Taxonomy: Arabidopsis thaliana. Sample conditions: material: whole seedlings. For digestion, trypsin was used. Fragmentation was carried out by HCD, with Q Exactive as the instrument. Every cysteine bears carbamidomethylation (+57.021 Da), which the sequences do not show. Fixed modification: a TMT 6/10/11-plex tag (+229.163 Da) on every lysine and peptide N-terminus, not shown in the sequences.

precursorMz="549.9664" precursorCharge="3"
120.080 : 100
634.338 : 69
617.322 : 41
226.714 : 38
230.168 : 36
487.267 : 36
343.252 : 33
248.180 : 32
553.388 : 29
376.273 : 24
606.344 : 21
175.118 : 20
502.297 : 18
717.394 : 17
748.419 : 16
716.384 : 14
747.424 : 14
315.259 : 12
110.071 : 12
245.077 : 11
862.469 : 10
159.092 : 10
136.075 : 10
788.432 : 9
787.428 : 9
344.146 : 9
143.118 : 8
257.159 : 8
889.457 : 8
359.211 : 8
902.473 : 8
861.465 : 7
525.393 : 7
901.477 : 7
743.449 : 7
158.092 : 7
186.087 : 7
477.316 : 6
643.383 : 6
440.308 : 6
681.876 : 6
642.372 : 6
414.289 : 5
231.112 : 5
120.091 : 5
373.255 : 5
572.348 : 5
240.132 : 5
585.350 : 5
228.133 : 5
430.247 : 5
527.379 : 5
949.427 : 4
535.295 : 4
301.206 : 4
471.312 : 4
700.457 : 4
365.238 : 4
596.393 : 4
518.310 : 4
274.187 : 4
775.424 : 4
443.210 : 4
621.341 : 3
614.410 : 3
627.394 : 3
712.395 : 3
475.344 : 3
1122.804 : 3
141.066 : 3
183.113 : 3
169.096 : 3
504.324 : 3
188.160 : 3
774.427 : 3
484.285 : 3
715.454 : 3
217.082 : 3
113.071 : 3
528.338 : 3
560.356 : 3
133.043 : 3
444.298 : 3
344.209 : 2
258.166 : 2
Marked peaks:
m/z 120.080: imm F
m/z 158.092: y1-NH3
m/z 175.118: y1
m/z 186.087: internal NA
m/z 217.082: internal DE-CO
m/z 228.133: internal LN
m/z 230.168: whole tag
m/z 245.077: internal DE
m/z 257.159: y2-NH3
m/z 258.166: y2-NH3 isotope
m/z 274.187: y2
m/z 344.146: internal VDE
m/z 359.211: b1
m/z 373.255: y3
m/z 430.247: b2
m/z 443.210: internal VDEV
m/z 484.285: y4-H2O
m/z 487.267: b3
m/z 502.297: y4
m/z 606.344: a4
m/z 617.322: y5
m/z 634.338: b4
m/z 716.384: y6
m/z 747.424: b5
m/z 787.428: y7
m/z 788.432: y7 isotope
m/z 861.465: b6
m/z 901.477: y8
m/z 902.473: y8 isotope
Leading candidate: EAGFLNAVDEVVR
Confidence: 99%
Mods: only the fixed ones
Elemental formula: C70[13C]4H119N18[15N]O23
Calculated monoisotopic mass: 1646.8831 Da
Bond coverage: 12 of 12
Measured neutral mass: 1646.877 Da